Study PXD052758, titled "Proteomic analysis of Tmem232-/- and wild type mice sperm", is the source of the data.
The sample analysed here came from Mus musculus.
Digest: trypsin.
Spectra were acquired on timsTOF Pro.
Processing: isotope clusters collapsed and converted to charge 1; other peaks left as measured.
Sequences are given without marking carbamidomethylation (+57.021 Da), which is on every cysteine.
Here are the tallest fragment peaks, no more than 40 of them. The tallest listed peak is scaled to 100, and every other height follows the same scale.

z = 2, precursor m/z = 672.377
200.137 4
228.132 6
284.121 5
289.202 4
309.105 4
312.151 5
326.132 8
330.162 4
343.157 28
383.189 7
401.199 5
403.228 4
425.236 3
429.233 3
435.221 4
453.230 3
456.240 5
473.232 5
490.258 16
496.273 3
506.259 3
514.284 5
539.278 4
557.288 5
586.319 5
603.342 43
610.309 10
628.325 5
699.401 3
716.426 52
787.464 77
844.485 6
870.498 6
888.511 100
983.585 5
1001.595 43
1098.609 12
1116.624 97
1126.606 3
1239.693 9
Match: NIDLTAIISDLR
Probability correct: 99%
Also possible: -
Theoretical neutral mass: 1342.7456 Da
Explained intensity: 90%
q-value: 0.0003
Organism: Mus musculus
Peak identities:
200.137,a2
228.132,b2
312.151,internal DLT-H2O
326.132,b3-NH3
330.162,internal DLT
343.157,b3
401.199,internal DLTA
403.228,y3
429.233,internal IISD
456.240,b4
473.232,y4-NH3
490.258,y4
539.278,b5-H2O
557.288,b5
586.319,y5-NH3
603.342,y5
610.309,b6-H2O
628.325,b6
699.401,y6-NH3
716.426,y6
787.464,y7
870.498,y8-H2O
888.511,y8
983.585,y9-H2O
1001.595,y9
1098.609,y10-H2O
1116.624,y10